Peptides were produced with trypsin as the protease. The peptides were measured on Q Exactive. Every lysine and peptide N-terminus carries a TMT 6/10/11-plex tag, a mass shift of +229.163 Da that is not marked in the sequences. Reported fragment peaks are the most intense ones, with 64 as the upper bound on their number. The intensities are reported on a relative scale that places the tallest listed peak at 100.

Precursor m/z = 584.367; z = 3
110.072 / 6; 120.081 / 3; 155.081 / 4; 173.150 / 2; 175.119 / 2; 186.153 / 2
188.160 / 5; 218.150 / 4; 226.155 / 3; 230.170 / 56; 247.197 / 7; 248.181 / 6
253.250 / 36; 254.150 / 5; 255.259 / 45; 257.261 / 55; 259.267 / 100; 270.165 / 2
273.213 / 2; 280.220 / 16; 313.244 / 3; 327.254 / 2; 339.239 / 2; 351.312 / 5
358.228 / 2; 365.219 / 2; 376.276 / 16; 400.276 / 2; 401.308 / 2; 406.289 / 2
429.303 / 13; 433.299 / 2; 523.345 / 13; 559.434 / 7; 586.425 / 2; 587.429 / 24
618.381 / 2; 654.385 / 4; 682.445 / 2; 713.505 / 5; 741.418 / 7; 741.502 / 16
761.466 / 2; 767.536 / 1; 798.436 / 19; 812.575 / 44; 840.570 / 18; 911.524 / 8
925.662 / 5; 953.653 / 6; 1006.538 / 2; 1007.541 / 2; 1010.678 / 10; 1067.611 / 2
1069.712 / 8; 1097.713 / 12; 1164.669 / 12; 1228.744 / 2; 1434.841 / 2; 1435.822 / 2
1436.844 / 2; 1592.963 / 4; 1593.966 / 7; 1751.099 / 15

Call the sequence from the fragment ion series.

Neutral precursor mass: 1750.079 Da, from m/z 584.367 at charge 3+.

y series, C-terminal residue first, counted from water plus a proton (19.018):
y1 376.276: +357.258 = K(+229.16)
y2 523.345: +147.069 = F
y3 654.385: +131.040 = M
y4 741.418: +87.033 = S
y5 798.436: +57.018 = G
y6 911.524: +113.088 = L/I
y? 1067.611: +156.087 = a gap (could be R, or G + V, in either order)
y? 1164.669: +97.058 = P
From the end of the y ladder to the whole peptide (MH+): 586.42 = K(+229.16) with the terminal +229.16

b ladder, starting at 1.007 for a proton, read from the N-terminus:
b1 587.429: +586.422 = K(+229.16) with the terminal +229.16
b3 741.502: +154.073 = a gap (could be G + P, in either order)
b4 840.570: +99.068 = V
b5 953.653: +113.083 = L/I
b6 1010.678: +57.025 = G
b7 1097.713: +87.035 = S
b8 1228.744: +131.031 = M
(MH+ - H2O) less the final b ion: 504.33 = a gap (could be F + K(+229.16), in either order)

From b 741.502, y 1067.611 and the neutral mass: 57.02 = G

The matching sequence is KPGVIGSMFK, which has a calculated mass of 1750.078 Da. Caveat: nothing in these steps tells L from I.

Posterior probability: 0.99
Peak identities:
y1 376.28
y2 523.35
y3 654.39
y4 741.42
y5 798.44
y6 911.52
y8 1067.61
y9 1164.67
b1 587.43
b3 741.50
b4 840.57
b5 953.65
b6 1010.68
b7 1097.71
b8 1228.74
a1 559.43
a3 713.51
a4 812.58
a5 925.66
a7 1069.71
int(PGV) 254.15
Imm-F 120.08
intact tag 230.17